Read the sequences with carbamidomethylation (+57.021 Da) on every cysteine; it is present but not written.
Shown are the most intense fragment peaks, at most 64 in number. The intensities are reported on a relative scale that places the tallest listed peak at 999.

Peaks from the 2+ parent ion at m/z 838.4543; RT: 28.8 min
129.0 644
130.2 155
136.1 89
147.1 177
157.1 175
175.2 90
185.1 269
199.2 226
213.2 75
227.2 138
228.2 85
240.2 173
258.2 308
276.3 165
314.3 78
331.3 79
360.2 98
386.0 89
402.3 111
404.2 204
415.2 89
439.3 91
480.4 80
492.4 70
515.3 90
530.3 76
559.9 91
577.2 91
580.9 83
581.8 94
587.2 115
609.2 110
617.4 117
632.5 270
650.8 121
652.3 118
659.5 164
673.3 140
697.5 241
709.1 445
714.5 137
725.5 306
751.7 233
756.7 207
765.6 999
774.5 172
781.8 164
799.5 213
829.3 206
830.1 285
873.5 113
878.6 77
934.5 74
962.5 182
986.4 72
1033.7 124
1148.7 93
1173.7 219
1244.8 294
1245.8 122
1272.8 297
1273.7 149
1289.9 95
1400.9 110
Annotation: y1-H2O 129.0 | immonium Y 136.1 | y1 147.1 | a2 157.1 | b2 185.1 | y2-H2O 258.2 | y2 276.3 | b3 314.3 | y3 404.2 | b4 415.2 | y7++ 439.3 | b9++ 530.3 | y5 617.4 | y6-NH3 697.5 | y6 714.5 | b13++ 765.6 | b7 799.5 | a8 934.5 | b8 962.5 | y8 1033.7 | y9 1148.7 | b10 1173.7 | y10-NH3 or a11 1244.8 | b11 1272.8 | b11 isotope 1273.7 | b12 1400.9
Candidate sequences:
1. LAETLDRYPNVKEK, probability 99%
Mods: none
Matched intensity: 51%
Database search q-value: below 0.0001
Source protein: Multifunctional 2-oxoglutarate metabolism enzyme (kgd, A0R2B1)
Protein positions: 1151-1164
Protein's organism: Mycolicibacterium smegmatis
Precursor neutral mass: 1674.894 Da
Order taken from the database: L1-A2

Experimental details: The specimen is from Mycolicibacterium smegmatis. Sample conditions: material: whole cells; medium: Middlebrook 7H9; time: mid-exponential phase (OD600 0.8); genotype: wild type. The sample was digested using trypsin. MS/MS acquired on Orbitrap Fusion. Fragment m/z values are accurate only to about 0.5.